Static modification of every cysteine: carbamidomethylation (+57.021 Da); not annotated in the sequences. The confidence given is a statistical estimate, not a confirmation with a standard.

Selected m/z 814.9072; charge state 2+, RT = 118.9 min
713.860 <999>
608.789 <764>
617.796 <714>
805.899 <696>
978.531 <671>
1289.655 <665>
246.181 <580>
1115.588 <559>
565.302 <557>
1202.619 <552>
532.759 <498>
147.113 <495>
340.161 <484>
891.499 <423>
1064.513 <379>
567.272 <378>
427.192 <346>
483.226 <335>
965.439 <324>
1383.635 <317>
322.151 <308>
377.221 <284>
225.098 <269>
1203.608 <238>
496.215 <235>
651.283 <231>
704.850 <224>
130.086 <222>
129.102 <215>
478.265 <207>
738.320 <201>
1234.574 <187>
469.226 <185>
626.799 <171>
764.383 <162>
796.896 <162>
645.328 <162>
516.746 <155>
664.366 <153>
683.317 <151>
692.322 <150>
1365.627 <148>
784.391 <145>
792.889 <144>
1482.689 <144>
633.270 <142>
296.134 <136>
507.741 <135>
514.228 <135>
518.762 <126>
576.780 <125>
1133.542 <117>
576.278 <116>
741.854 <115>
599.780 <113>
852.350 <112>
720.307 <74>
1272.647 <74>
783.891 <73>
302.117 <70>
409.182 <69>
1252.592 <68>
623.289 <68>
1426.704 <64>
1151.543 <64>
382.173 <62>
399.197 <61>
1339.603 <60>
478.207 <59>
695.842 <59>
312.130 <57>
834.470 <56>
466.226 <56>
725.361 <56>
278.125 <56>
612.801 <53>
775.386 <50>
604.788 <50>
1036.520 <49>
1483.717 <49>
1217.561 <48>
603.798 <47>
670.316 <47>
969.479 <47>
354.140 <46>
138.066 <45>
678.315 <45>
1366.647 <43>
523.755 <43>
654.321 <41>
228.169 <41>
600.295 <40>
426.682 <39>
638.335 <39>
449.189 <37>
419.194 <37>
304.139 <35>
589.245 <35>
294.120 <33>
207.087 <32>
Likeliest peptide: TTHSSHSGGLVSTMVK, 99%
Modified residues: none | Formula: C67H113N21O24S | Explained intensity: 81% | Cleavages seen: 15 of 15 | Observed mass: 1627.800 Da | Residues whose order the peaks leave open: none
Peak annotations: y1 (147.11) | y2 (246.18) | y3 (377.22) | y4 (478.27) | y5 (565.30) | y6 (664.37) | y8 (834.47) | y9 (891.50) | y10 (978.53) | y11 (1115.59) | y12 (1202.62) | y13 (1289.66) | y13^2+ (645.33) | y14 (1426.70) | y14^2+ (713.86) | y15^2+ (764.38) | b3 (340.16) | b4 (427.19) | b5 (514.23) | b6 (651.28) | b7 (738.32) | b9 (852.35) | b9^2+ (426.68) | b10 (965.44) | b10^2+ (483.23) | b11 (1064.51) | b11^2+ (532.76) | b12 (1151.54) | b12^2+ (576.28) | b13 (1252.59) | b13^2+ (626.80) | b14 (1383.64) | b14^2+ (692.32) | b15 (1482.69) | b15^2+ (741.85) | y1-H2O (129.10) | y1-NH3 (130.09) | y2-H2O (228.17) | y14-H2O^2+ (704.85) | b3-H2O (322.15) | b4-H2O (409.18) | b5-H2O (496.22) | b6-H2O (633.27) | b7-H2O (720.31) | b11-H2O^2+ (523.76) | b12-H2O (1133.54) | b12-H2O^2+ (567.27) | b13-H2O (1234.57) | b13-H2O^2+ (617.80) | b14-H2O (1365.63) | b14-H2O^2+ (683.32) | a4 (399.20) | a6 (623.29) | a11 (1036.52) | p-H2O^2+ (805.90) | internal HS-H2O (207.09) | internal HS (225.10) | internal HSS-H2O (294.12) | internal HSS (312.13) | internal VSTM (419.19) | internal HSSH (449.19) | b12^2+ isotope (576.78)

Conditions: Conditions of this sample: organism: Helicobacter pylori. Proteins were digested with trypsin.